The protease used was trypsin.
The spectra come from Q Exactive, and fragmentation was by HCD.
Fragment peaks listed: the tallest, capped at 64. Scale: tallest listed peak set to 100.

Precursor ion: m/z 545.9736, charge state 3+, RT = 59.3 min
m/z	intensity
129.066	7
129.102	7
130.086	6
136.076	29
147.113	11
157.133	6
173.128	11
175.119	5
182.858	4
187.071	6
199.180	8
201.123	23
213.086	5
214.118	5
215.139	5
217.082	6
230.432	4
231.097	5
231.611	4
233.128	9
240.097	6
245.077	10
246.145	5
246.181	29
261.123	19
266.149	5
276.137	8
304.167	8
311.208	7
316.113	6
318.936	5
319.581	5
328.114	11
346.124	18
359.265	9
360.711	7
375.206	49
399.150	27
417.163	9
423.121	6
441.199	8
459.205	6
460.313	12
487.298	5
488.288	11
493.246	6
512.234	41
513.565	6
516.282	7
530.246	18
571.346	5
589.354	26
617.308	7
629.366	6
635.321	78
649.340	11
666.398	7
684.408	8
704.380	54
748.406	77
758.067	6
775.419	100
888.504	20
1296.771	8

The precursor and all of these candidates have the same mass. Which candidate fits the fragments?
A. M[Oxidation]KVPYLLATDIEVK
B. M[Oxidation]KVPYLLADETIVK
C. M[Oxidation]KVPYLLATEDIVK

Option B.

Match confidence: 0.99
What each peak is:
y1	147.113
y2	246.181
y3	359.265
y4	460.313
y5	589.354
y6	704.380
y7	775.419
y8	888.504
b2	276.137
b3	375.206
b5	635.321
b6	748.406
y1-H2O	129.102
y1-NH3	130.086
y5-H2O	571.346
b3-CH4SO	311.208
b5-H2O	617.308
b6-CH4SO	684.408
internal AD	187.071
internal ET-H2O	213.086
internal TI	215.139
internal DE-CO	217.082
internal ET	231.097
internal PY-CO	233.128
internal DE	245.077
internal PY	261.123
internal ADE	316.113
internal DET-H2O	328.114
internal DET	346.124
internal ADET	417.163
internal DETI	459.205
internal KVPY	488.288
immonium Y	136.076